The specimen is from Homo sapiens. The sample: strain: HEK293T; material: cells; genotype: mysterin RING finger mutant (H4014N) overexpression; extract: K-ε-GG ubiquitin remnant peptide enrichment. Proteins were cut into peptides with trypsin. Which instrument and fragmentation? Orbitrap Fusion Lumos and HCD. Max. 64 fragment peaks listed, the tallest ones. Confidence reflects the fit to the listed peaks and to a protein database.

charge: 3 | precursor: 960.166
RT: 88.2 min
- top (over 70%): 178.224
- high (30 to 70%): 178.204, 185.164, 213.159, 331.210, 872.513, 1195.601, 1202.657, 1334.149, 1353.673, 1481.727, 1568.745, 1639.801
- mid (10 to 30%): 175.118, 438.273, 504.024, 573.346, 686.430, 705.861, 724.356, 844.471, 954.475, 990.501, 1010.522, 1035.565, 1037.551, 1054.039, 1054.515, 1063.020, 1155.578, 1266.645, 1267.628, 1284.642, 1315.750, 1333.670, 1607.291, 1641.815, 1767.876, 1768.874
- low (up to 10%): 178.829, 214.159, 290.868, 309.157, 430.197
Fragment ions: y1 (175.118) | a2 (185.164) | b2 (213.159) | y3 (331.210) | b5-H2O (438.273) | y4 (573.346) | y5 (686.430) | y6 (872.513) | p-NH3^3 (954.475) | y7 (1035.565) | y19^2 (1155.578) | y8 (1195.601) | y9 (1266.645) | y23^2 (1333.670) | y10 (1353.673) | y11 (1481.727) | y12 (1568.745) | y13 (1639.801) | y14 (1767.876) | y14 iso1 (1768.874)
Best candidate: VIVGSLSVQDLQASQSAC(cam)YWLK(gg)GVR
Est. probability: 0.99
Modified residues: carbamidomethylation on C18 and a diglycine remnant of ubiquitin on K22
Elemental formula: C126H204N36O39S
Protein match: Metal cation symporter ZIP14 (SLC39A14, Q15043)
Location: 305-329
Organism: Homo sapiens
Observed mass: 2877.476 Da
Residues the ladder does not order: V1-I2, V3-L6, S7-L11, G23-V24